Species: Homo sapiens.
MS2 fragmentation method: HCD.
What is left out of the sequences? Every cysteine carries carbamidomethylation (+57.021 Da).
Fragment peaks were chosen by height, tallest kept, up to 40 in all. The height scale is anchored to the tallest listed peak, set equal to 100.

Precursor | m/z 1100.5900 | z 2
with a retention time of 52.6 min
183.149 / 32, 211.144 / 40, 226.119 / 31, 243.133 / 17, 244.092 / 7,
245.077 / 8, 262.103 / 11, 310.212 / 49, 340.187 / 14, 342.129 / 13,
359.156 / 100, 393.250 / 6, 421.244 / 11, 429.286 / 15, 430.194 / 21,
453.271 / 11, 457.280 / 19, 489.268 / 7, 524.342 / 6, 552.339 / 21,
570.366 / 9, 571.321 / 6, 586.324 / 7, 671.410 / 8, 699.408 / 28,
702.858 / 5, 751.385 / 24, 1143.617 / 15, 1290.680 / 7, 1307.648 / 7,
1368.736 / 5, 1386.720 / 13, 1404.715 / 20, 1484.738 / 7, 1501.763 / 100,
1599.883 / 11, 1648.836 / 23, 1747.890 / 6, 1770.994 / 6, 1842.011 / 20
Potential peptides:
1. LEPIVFPPPRLPEEGVAPQD	99%
Formula: C102H158N24O30
Calculated monoisotopic mass: 2199.1576 Da
Precursor mass error: +3.6 ppm
Explained intensity: 86%
Organism: Homo sapiens
Precursor neutral mass: 2199.165 Da
Order taken from the database: L1-E2, P9-V16, Q19-D20
Identified fragments: 183.149: int. PI-CO, 211.144: int. PI, 226.119: int. PQ, 243.133: b2, 244.092: y2-H2O, 245.077: y2-NH3, 262.103: y2, 310.212: int. PIV, 340.187: b3, 342.129: y3-NH3, 359.156: y3, 430.194: y4, 453.271: b4, 457.280: int. PIVF, 524.342: a5, 552.339: b5, 671.410: a6, 699.408: b6, 702.858: y13(2+), 751.385: y14(2+), 1307.648: y12, 1404.715: y13, 1484.738: y14-NH3, 1501.763: y14, 1648.836: y15, 1747.890: y16, 1770.994: b16, 1842.011: b17